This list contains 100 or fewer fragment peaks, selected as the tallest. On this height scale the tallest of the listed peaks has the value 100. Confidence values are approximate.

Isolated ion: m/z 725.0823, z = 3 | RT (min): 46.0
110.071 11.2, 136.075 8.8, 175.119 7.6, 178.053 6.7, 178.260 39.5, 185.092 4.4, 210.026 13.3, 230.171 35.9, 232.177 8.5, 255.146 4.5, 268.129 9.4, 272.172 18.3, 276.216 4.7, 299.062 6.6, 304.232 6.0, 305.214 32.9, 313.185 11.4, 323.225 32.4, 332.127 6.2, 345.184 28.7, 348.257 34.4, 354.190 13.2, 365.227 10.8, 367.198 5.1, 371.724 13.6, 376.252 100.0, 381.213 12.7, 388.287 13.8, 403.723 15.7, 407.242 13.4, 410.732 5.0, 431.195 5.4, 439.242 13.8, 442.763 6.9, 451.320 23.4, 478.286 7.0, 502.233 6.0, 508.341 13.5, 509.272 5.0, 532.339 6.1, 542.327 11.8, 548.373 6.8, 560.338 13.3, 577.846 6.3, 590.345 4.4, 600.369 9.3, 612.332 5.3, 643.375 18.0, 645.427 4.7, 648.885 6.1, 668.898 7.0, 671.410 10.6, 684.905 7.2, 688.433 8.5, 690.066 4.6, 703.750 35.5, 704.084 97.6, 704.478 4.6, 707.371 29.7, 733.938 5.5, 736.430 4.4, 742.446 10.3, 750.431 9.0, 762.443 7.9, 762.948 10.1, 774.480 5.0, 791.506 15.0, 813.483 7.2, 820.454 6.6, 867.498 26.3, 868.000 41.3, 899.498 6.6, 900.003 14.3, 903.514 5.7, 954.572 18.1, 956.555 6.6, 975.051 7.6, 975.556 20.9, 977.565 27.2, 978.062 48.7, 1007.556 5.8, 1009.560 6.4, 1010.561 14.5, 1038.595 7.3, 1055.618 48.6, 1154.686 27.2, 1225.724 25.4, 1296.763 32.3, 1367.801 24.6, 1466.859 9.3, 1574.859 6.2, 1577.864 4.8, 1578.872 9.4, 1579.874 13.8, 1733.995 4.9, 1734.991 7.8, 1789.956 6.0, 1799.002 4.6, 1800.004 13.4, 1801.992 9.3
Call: (+304.21)-APSM(+15.99)VAAAVTYSK(+304.21)PR
Confidence: firm, 99%
Elemental formula: C84[13C]14H163N21[15N]4O27S | Calculated mass: 2172.2222 Da | Matched intensity: 46% | Bond coverage: 13 of 14 | Protein: ATP synthase F(0) complex subunit g, mitochondrial (Atp5mg, Q9CPQ8) | Residues: 12-26 | Observed mass: 2172.225 Da
Interpreted peaks: 175.119 is y1; 272.172 is y2; 704.478 is y3; 791.506 is y4; 954.572 is y5; 1055.618 is y6; 1154.686 is y7; 577.846 is y7++; 1225.724 is y8; 1296.763 is y9; 648.885 is y9++; 1367.801 is y10; 1466.859 is y11; 733.938 is y11++; 899.498 is y14++; 376.252 is b1; 560.338 is b3; 707.371 is b4; 255.146 is y2-NH3; 774.480 is y4-NH3; 1038.595 is y6-NH3; 1733.995 is y14-CH4SO; 867.498 is y14-CH4SO++; 542.327 is b3-H2O; 643.375 is b4-CH4SO; 742.446 is b5-CH4SO; 813.483 is b6-CH4SO; 348.257 is a1; 532.339 is a3; 703.750 is prec-CH4SO+++; 313.185 is internal VAAA; 332.127 is internal PSM(+15.99); 431.195 is internal PSM(+15.99)V; 502.233 is internal PSM(+15.99)VA; 136.075 is imm. Y; 305.214 is intact tag; 868.000 is y14-CH4SO++ iso1; 1734.991 is y14-CH4SO iso1

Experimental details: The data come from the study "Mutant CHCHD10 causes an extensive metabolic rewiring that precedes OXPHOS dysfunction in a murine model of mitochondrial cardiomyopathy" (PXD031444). The origin of the sample is Mus musculus. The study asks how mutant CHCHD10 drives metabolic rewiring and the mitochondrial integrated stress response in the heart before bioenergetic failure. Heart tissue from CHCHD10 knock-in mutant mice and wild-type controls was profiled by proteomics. Experimental condition: material: heart. For digestion, trypsin was used. Which instrument and fragmentation? Orbitrap Fusion Lumos and HCD.